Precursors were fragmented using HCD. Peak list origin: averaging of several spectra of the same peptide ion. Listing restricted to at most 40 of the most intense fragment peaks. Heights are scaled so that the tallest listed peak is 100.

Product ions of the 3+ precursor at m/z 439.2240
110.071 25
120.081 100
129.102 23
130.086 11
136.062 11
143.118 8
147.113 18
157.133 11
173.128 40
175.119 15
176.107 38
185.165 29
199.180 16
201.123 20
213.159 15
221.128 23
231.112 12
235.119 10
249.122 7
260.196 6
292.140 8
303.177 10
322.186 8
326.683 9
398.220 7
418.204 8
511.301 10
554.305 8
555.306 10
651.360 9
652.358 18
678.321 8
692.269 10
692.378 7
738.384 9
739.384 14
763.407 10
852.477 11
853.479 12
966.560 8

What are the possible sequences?
HIFLLGGC(+57.02)DGAR [99%]

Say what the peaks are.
{"175.119": "y1", "303.177": "y3", "418.204": "y4", "692.269": "y7", "398.220": "b3", "511.301": "b4", "110.071": "imm H", "120.081": "imm F"}